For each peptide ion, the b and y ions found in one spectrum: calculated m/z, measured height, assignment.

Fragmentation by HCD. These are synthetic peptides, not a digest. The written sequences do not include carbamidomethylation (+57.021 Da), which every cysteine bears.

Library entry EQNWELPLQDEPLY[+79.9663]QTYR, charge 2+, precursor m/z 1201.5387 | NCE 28
175.12;20 (y1), 258.11;40 (b2), 372.15;90 (b3), 439.23;90 (y3), 558.23;100 (b4),
567.29;100 (y4), 687.27;120 (b5), 800.36;140 (b6), 801.86;110 (y12²⁺), 810.32;40 (y5),
858.41;90 (y13²⁺), 1020.46;320 (y7), 1072.99;40 (y16²⁺), 1149.50;140 (y8), 1264.52;180 (y9),
1602.72;1000 (y12), 1715.80;120 (y13)

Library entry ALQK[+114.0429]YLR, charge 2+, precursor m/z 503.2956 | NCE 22
175.12;310 (y1), 185.13;350 (b2), 288.20;180 (y2), 313.19;170 (b3), 411.24;1000 (y5²⁺),
451.27;320 (y3), 467.78;330 (y6²⁺), 555.32;150 (b4), 693.40;520 (y4), 718.39;90 (b5),
821.46;600 (y5), 831.47;170 (b6)

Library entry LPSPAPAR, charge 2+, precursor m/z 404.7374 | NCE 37
175.12;180 (y1), 211.14;110 (b2), 246.16;10 (y2), 256.15;310 (y5²⁺), 298.18;20 (b3),
299.67;20 (y6²⁺), 343.21;470 (y3), 348.20;20 (y7²⁺), 414.25;200 (y4), 511.30;1000 (y5),
598.33;550 (y6), 695.38;140 (y7)

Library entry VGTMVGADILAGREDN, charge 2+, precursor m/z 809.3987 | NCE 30
133.06;80 (y1), 157.10;40 (b2), 258.14;280 (b3), 389.19;270 (b4), 488.25;150 (b5),
590.25;190 (y5), 661.29;250 (y6), 731.34;70 (b8), 774.37;280 (y7), 887.46;140 (y8),
1002.49;260 (y9), 1073.52;140 (y10), 1130.54;1000 (y11), 1229.61;310 (y12)

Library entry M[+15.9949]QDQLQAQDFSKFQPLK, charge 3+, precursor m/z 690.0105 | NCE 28
147.11;296 (y1), 260.20;37 (y2), 276.10;352 (b2), 357.25;444 (y3), 391.13;130 (b3),
424.26;37 (y7²⁺), 497.79;111 (y8²⁺), 519.19;185 (b4), 555.30;148 (y9²⁺), 619.33;259 (y10²⁺),
632.27;204 (b5), 632.38;130 (y5), 654.85;537 (y11²⁺), 718.88;444 (y12²⁺), 760.33;111 (b6),
775.42;463 (y13²⁺), 792.36;56 (b13²⁺), 839.45;204 (y14²⁺), 847.50;130 (y7), 856.39;56 (b14²⁺),
896.97;1000 (y15²⁺), 960.99;111 (y16²⁺), 961.46;204 (b16²⁺), 994.57;111 (y8), 1109.60;167 (y9)

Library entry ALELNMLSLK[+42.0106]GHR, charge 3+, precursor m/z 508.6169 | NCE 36
175.12;180 (y1), 185.13;310 (b2), 270.16;30 (y4²⁺), 312.18;30 (y2), 314.17;50 (b3),
326.70;30 (y5²⁺), 369.20;310 (y3), 370.21;70 (y6²⁺), 426.76;60 (y7²⁺), 492.28;60 (y8²⁺),
539.30;290 (y4), 541.30;10 (b5), 549.30;60 (y9²⁺), 605.84;20 (y10²⁺), 652.39;240 (y5),
739.42;1000 (y6), 852.51;540 (y7), 983.55;220 (y8), 1097.59;160 (y9), 1210.67;20 (y10)

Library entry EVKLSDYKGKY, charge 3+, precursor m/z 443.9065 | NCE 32
182.08;310 (y1), 229.12;50 (b2), 248.15;110 (y4²⁺), 310.18;120 (y2), 329.68;1000 (y5²⁺),
357.21;20 (b3), 367.20;640 (y3), 387.20;40 (y6²⁺), 430.71;110 (y7²⁺), 470.30;80 (b4),
487.25;110 (y8²⁺), 495.29;890 (y4), 551.30;130 (y9²⁺), 574.82;180 (b10²⁺), 658.36;130 (y5),
672.36;80 (b6), 773.38;80 (y6), 860.41;200 (y7), 973.50;90 (y8)

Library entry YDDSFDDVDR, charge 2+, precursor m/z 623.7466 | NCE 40
175.12;1000 (y1), 279.10;240 (b2), 290.15;100 (y2), 389.21;590 (y3), 394.12;100 (b3),
504.24;460 (y4), 619.27;270 (y5), 766.34;210 (y6), 853.37;370 (y7), 968.40;280 (y8),
1083.42;260 (y9)

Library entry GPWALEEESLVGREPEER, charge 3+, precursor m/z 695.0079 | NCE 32
155.08;330 (b2), 175.12;150 (y1), 304.16;230 (y2), 341.16;310 (b3), 412.20;240 (b4),
436.71;30 (y7²⁺), 486.25;20 (y8²⁺), 525.28;50 (b5), 530.26;130 (y4), 542.79;20 (y9²⁺),
586.31;120 (y10²⁺), 650.83;130 (y11²⁺), 654.32;10 (b6), 659.30;40 (y5), 715.35;280 (y12²⁺),
779.87;670 (y13²⁺), 836.41;920 (y14²⁺), 871.93;1000 (y15²⁺), 872.42;890 (y7), 964.97;460 (y16²⁺)

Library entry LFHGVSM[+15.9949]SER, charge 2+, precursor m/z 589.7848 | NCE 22
398.22;178 (b3), 455.24;44 (b4), 459.71;1000 (y8²⁺), 533.24;133 (y9²⁺), 538.23;22 (y4),
554.31;67 (b5), 625.26;89 (y5), 724.33;44 (y6), 781.35;267 (y7), 918.41;67 (y8)

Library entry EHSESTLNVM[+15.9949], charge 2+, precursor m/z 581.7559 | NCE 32
166.05;1000 (y1), 265.12;200 (y2), 267.11;100 (b2), 336.14;60 (b6²⁺), 354.14;40 (b3),
483.18;50 (b4), 570.22;70 (b5), 671.26;130 (b6), 784.35;120 (b7), 898.39;320 (b8),
997.46;100 (b9)

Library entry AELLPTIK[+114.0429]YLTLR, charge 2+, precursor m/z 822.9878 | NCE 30
175.12;20 (y1), 201.09;240 (b2), 314.17;600 (b3), 389.25;40 (y3), 427.26;60 (b4),
502.33;20 (y4), 510.81;10 (y7²⁺), 561.34;20 (y8²⁺), 609.86;710 (y9²⁺), 625.36;10 (b6),
665.40;60 (y5), 666.41;130 (y10²⁺), 722.95;10 (y11²⁺), 907.54;110 (y6), 980.58;40 (b8),
1020.62;50 (y7), 1121.67;60 (y8), 1218.72;1000 (y9), 1331.80;60 (y10)

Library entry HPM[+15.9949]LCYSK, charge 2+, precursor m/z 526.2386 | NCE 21
147.11;60 (y1), 234.14;60 (y2), 235.12;220 (b2), 397.21;20 (y3), 457.71;1000 (y7²⁺),
655.27;40 (b5), 670.32;20 (y5), 817.36;170 (y6), 818.33;110 (b6), 905.36;100 (b7),
914.41;460 (y7)

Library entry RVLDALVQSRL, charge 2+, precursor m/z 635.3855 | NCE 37
132.10;80 (y1), 256.18;50 (b2), 288.20;40 (y2), 369.26;80 (b3), 375.24;40 (y3),
484.29;1000 (b4), 555.32;200 (b5), 569.84;300 (b10²⁺), 602.36;140 (y5), 668.41;520 (b6),
715.45;90 (y6), 767.48;470 (b7), 786.48;940 (y7), 895.54;230 (b8), 901.51;370 (y8),
982.57;140 (b9), 1014.59;350 (y9), 1113.66;250 (y10)